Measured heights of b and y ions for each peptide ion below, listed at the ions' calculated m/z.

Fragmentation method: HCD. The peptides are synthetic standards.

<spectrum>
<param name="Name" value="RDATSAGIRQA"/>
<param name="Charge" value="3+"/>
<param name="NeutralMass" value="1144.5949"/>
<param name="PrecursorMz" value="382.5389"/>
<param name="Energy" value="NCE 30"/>
<mass>218.114 244.153 272.135 343.172 374.215 444.220 464.752 487.299 531.252 544.320 602.289 615.357 659.311 702.389</mass>
<int>20 20 100 180 270 160 40 170 400 999 40 250 110 90</int>
<ann>"y2+" "y4++" "b2+" "b3+" "y3+" "b4+" "b9++" "y4+" "b5+" "y5+" "b6+" "y6+" "b7+" "y7+"</ann>
</spectrum>

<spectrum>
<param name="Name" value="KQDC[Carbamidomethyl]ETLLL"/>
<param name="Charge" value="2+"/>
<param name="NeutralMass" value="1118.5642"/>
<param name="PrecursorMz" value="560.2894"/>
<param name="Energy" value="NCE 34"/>
<mass>132.102 245.186 257.161 331.134 372.188 381.658 438.200 532.218 661.261 762.309 875.393 988.477</mass>
<int>410 490 30 30 70 120 20 40 160 509 999 160</int>
<ann>"y1+" "y2+" "b2+" "b5++" "b3+" "b6++" "b7++" "b4+" "b5+" "b6+" "b7+" "b8+"</ann>
</spectrum>

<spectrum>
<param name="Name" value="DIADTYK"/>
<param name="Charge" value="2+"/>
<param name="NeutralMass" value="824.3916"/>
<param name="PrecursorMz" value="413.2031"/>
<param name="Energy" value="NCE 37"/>
<mass>147.113 229.118 310.176 411.224 526.251 597.288</mass>
<int>959 230 989 689 280 999</int>
<ann>"y1+" "b2+" "y2+" "y3+" "y4+" "y5+"</ann>
</spectrum>

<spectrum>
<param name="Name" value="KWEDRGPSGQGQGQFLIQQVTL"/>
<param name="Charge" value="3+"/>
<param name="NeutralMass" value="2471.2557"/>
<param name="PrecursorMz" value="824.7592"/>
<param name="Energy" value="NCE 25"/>
<mass>132.102 233.150 332.218 460.277 559.251 571.273 588.335 663.813 692.324 715.352 756.353 829.887 886.429 942.971 1007.000 1071.030 1120.564</mass>
<int>100 999 83 67 33 33 83 50 33 150 150 333 599 616 366 383 266</int>
<ann>"y1+" "y2+" "y3+" "y4+" "b4+" "b10++" "y5+" "b12++" "b13++" "b5+" "b14++" "b15++" "b16++" "b17++" "b18++" "b19++" "b20++"</ann>
</spectrum>

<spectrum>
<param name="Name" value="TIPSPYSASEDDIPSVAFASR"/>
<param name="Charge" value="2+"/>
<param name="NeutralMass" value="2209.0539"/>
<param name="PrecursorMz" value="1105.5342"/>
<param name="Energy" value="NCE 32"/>
<mass>175.119 215.139 262.151 333.188 480.257 551.294 737.394 834.447 906.426 947.531 949.942 998.468 1062.558 1177.585 1306.627 1393.659 1464.697 1551.729 1714.792 1811.845 1898.877</mass>
<int>120 90 50 90 90 190 70 999 290 290 40 280 200 190 120 360 170 230 50 80 30</int>
<ann>"y1+" "b2+" "y2+" "y3+" "y4+" "y5+" "y7+" "y8+" "y17++" "y9+" "y18++" "y19++" "y10+" "y11+" "y12+" "y13+" "y14+" "y15+" "y16+" "y17+" "y18+"</ann>
</spectrum>

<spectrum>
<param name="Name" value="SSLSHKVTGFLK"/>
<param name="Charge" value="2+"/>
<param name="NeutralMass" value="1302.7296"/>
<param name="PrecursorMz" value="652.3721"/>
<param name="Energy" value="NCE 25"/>
<mass>147.113 175.071 260.197 288.155 375.187 464.287 465.282 508.798 512.246 522.777 565.334 579.319 608.856 640.341 664.403 739.410 792.498 840.457 929.557 1016.589 1044.547 1157.631</mass>
<int>679 130 509 170 100 200 490 500 300 250 999 739 120 340 529 290 440 110 310 380 440 420</int>
<ann>"y1+" "b2+" "y2+" "b3+" "b4+" "y4+" "y8++" "y9++" "b5+" "b10++" "y5+" "b11++" "y11++" "b6+" "y6+" "b7+" "y7+" "b8+" "y8+" "y9+" "b10+" "b11+"</ann>
</spectrum>

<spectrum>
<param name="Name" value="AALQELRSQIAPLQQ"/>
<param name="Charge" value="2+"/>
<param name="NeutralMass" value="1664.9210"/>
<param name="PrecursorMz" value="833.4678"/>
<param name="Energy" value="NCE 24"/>
<mass>147.076 275.135 388.219 485.272 499.275 513.267 555.817 556.309 591.336 639.862 669.393 696.404 760.433 782.452 869.484 884.484 997.543 1040.585 1110.627 1153.669 1181.664 1282.711 1391.801 1519.859</mass>
<int>50 150 20 969 20 20 30 330 50 40 20 20 30 40 10 10 60 30 310 50 999 20 130 40</int>
<ann>"y1+" "y2+" "y3+" "y4+" "b9++" "b5+" "b10++" "y5+" "b11++" "b12++" "y6+" "b13++" "b14++" "b7+" "b8+" "y8+" "b9+" "y9+" "b10+" "y10+" "b11+" "y11+" "b13+" "b14+"</ann>
</spectrum>

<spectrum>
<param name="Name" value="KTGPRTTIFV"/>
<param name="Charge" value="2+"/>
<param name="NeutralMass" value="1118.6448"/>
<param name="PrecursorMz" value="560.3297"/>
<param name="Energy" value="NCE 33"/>
<mass>118.086 230.150 265.155 287.171 371.714 428.256 445.758 479.286 501.790 540.325 641.373 742.421 833.488 855.505 890.509 991.557 1002.573</mass>
<int>270 80 999 10 120 430 40 130 509 20 20 140 50 729 420 500 230</int>
<ann>"y1+" "b2+" "y2+" "b3+" "b7++" "b8++" "y8++" "y4+" "b9++" "b5+" "b6+" "b7+" "y7+" "b8+" "y8+" "y9+" "b9+"</ann>
</spectrum>

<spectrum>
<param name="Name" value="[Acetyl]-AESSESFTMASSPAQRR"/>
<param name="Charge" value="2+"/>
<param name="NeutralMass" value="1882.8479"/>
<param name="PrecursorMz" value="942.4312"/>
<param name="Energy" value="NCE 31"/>
<mass>175.119 243.098 330.130 331.220 417.162 436.738 502.259 546.204 552.783 626.317 627.369 633.236 669.833 714.401 734.354 777.870 801.433 821.386 872.470 881.352 885.907 1003.510 1104.558 1251.626 1338.658 1709.744</mass>
<int>509 290 310 40 120 80 90 160 110 180 170 170 999 80 120 130 90 949 120 150 60 80 110 40 40 70</int>
<ann>"y1+" "b2+" "b3+" "y2+" "b4+" "y8++" "y9++" "b5+" "y10++" "y11++" "y5+" "b6+" "y12++" "y6+" "y13++" "y14++" "y7+" "y15++" "y8+" "b8+" "y16++" "y9+" "y10+" "y11+" "y12+" "b16+"</ann>
</spectrum>

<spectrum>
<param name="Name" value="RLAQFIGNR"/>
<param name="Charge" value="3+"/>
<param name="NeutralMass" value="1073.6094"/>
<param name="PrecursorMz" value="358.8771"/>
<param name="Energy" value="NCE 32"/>
<mass>175.119 270.192 289.162 341.230 346.183 459.267 469.288 606.336 616.357</mass>
<int>320 110 30 310 999 370 649 130 290</int>
<ann>"y1+" "b2+" "y2+" "b3+" "y3+" "y4+" "b4+" "y5+" "b5+"</ann>
</spectrum>